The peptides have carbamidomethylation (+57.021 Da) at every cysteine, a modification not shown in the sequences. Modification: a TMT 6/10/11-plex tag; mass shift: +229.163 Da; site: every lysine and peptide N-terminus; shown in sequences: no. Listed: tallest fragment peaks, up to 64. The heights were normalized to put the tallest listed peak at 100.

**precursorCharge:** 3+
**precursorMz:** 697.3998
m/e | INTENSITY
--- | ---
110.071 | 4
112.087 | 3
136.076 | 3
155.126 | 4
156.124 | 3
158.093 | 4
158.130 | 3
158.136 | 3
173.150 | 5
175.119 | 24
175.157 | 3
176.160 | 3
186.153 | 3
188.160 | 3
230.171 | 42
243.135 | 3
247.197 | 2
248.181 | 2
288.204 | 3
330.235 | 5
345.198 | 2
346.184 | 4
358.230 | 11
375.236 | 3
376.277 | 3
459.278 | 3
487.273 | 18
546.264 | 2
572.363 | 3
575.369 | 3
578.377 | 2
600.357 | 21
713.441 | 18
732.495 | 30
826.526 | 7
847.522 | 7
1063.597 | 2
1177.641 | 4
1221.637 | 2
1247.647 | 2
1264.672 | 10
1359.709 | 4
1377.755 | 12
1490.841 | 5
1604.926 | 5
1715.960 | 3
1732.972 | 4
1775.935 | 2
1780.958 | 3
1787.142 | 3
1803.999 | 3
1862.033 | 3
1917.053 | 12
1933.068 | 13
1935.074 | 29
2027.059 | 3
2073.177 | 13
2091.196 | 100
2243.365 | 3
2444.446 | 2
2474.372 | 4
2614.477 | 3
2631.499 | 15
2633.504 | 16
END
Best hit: QELILSNSEDKSIR [99%]
PTMs: only the fixed ones
Molecular formula: C84[13C]8H158N22[15N]2O30
Theoretical neutral mass: 2089.1785 Da
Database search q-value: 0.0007
Taxon: Homo sapiens
Precursor neutral mass: 2089.178 Da
Fragment matches: cleaved tag (230.171); y4 (732.495); y1 (175.119); b3 (600.357); b4 (713.441); b2 (487.273); y10 (1377.755); b1 (358.230); y9 (1264.672); y5 (847.522); b5 (826.526); y11 (1490.841); a1 (330.235); y13 (1732.972); y1-17 (158.093); y8 (1177.641); R-17 immonium (112.087); b11 (1715.960); y2 (288.204); y3 (375.236); a3 (572.363); a2 (459.278); y7 (1063.597); y9-17 (1247.647)

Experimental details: Source species: Homo sapiens. Experimental condition: strain: iPSC line with NKX2-1 GFP and SFTPC tdTomato reporters; material: iPSC-derived alveolar epithelial type 2 cells; genotype: doxycycline-inducible KRAS G12D in AAVS1; extract: whole proteome; tmt mix: doxycycline vs vehicle. For digestion, trypsin was used. Instrument for these spectra: Q Exactive HF-X. Note that fragments of known charge are reported as if singly charged.